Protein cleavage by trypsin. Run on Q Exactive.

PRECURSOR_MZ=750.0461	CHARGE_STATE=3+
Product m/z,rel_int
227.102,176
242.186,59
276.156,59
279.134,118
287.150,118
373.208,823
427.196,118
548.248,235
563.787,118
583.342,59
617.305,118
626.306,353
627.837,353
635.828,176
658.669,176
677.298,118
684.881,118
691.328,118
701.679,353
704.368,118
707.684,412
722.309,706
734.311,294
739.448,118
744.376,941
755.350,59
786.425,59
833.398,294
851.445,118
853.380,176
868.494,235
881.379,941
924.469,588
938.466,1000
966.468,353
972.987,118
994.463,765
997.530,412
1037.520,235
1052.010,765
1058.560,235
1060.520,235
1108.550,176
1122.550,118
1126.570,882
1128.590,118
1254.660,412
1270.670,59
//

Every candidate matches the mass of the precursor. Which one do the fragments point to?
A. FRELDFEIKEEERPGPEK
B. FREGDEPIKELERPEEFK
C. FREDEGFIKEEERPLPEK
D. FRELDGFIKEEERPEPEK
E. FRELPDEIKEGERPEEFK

FREDEGFIKEEERPLPEK, labeled C. Matches (b and y ions) = 4 for A, 2 for B, 22 for C, 5 for D and 2 for E.

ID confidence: 0.99
Marked peaks:
227.102  int. PE
242.186  int. IK
276.156  y_2
287.150  b_2-NH3
373.208  y_3
548.248  b_4
563.787  y_9(2+)
583.342  y_5
617.305  b_10-H2O(2+)
626.306  b_10(2+)
627.837  y_10(2+)
677.298  b_5
734.311  b_6
739.448  y_6
744.376  parent-NH3(3+)
755.350  b_12(2+)
786.425  y_13(2+)
833.398  b_13(2+)
853.380  a_7
868.494  y_7
881.379  b_7
938.466  b_15(2+)
966.468  a_8
972.987  y_16(2+)
994.463  b_8
997.530  y_8
1108.550  y_9-H2O
1122.550  b_9
1126.570  y_9
1254.660  y_10